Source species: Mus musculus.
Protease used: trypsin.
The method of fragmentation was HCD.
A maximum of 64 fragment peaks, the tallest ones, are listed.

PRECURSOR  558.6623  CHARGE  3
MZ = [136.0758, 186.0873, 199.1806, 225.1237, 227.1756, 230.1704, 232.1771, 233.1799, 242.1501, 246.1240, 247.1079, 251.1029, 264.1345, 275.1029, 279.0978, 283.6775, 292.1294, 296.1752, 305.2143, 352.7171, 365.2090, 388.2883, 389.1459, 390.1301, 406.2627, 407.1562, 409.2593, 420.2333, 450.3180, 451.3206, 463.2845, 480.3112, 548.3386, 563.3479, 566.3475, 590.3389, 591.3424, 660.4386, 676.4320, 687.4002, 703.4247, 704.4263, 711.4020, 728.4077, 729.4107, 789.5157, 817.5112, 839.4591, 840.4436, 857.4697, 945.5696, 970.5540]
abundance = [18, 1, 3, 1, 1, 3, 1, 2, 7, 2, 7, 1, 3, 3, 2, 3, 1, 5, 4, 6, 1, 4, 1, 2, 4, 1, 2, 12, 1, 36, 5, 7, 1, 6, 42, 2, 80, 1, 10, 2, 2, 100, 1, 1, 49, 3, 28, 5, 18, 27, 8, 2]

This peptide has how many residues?
It contains 9 residues.

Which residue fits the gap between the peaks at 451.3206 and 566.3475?
Gap of 115.0269 observed, consistent with residue mass 115.0269 for aspartate (D).

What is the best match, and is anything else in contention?
(tmtpro)-TGQLIQYDK(tmtpro)
Confidence in the match: high, 99%

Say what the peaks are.
451.3206 y1, 566.3475 y2, 283.6775 y2^2+, 729.4107 y3, 365.2090 y3^2+, 857.4697 y4, 970.5540 y5, 406.2627 b1, 463.2845 b2, 591.3424 b3, 704.4263 b4, 817.5112 b5, 945.5696 b6, 548.3386 y2-H2O, 711.4020 y3-H2O, 839.4591 y4-H2O, 840.4436 y4-NH3, 420.2333 y4-H2O^2+, 687.4002 b4-NH3, 563.3479 a3, 676.4320 a4, 789.5157 a5, 186.0873 internal-GQ, 199.1806 internal-LI-CO, 227.1756 internal-LI, 242.1501 internal-QL, 251.1029 internal-YD-CO, 264.1345 internal-QY-CO, 279.0978 internal-YD, 292.1294 internal-QY, 407.1562 internal-QYD, 136.0758 imm(Y), 305.2143 whole tag

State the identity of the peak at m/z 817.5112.
The m/z 817.5112 peak is b5, meaning the first 5 residues (TGQLI), charge 1+.

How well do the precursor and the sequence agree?
Calculated m/z 558.6621 implies an error of +0.3 ppm.

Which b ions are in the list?
b1, b2, b3, b4, b5 and b6.

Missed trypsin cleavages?
Missed cleavages: none.